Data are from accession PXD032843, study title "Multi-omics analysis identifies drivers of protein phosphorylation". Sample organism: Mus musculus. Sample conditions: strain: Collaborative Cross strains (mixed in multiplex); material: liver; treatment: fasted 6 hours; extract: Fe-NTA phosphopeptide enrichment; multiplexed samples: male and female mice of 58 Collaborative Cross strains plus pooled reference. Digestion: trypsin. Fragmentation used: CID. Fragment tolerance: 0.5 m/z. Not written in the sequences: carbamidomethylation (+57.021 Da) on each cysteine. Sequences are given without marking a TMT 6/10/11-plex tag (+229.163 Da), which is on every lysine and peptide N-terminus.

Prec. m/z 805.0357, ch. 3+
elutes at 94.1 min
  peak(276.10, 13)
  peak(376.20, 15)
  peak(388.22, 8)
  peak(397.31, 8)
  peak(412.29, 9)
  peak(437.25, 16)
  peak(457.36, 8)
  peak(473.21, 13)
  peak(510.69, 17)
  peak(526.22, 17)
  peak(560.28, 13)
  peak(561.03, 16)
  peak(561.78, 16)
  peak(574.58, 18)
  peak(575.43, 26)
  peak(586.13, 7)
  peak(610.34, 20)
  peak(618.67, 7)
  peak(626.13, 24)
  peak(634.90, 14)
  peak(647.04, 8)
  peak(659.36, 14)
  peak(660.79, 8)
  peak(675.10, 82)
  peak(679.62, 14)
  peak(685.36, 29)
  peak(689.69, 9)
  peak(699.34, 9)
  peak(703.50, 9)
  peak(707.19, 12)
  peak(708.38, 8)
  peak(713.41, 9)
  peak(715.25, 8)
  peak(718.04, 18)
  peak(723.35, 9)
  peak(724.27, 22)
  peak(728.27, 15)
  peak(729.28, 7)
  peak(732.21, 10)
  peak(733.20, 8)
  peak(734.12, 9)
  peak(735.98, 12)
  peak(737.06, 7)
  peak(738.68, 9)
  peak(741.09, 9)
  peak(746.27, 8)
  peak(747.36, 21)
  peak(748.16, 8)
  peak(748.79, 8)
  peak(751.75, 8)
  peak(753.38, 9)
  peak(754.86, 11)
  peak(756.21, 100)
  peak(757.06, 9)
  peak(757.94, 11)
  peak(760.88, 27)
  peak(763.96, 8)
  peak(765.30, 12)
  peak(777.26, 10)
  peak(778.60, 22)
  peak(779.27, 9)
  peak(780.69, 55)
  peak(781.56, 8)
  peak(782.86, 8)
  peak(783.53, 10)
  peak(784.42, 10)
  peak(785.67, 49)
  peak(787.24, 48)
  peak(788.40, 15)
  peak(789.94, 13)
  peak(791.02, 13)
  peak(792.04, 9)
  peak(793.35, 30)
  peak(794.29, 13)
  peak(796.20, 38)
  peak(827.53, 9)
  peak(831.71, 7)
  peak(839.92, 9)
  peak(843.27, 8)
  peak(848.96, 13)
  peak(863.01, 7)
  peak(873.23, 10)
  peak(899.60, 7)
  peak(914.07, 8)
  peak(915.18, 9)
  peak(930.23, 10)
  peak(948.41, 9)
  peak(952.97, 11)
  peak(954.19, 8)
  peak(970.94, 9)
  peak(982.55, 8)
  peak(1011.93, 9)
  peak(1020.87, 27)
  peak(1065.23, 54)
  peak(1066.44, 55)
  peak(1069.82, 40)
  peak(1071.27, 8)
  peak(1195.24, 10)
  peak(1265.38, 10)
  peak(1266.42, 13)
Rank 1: S(ph)LPEHFQAEPYGLEDDTR [0.99]
Mods: phosphorylation on S1
Chemical formula: C100[13C]4H155N25[15N]O38P
Precursor mass error: +0.6 ppm
Bond coverage: 5 of 17
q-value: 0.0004
Protein: Splicing regulator ARVCF (Arvcf, P98203)
Location: 251-268
Observed mass: 2412.085 Da
Order not shown by the fragments: P3-E9, P10-G12, L13-D16, T17-R18
Fragment matches:
397.31 → b1+
510.69 → b2+
526.22 → b7-H3PO4++
561.78 → b8-H3PO4++
618.67 → y5-NH3+
626.13 → b9-H3PO4++
675.10 → b9++
748.79 → y6+
756.21 → b11-H3PO4++
796.20 → b11-H2O++
1020.87 → b6+ or b16-H3PO4++
1069.82 → b16++
1071.27 → b17-H3PO4++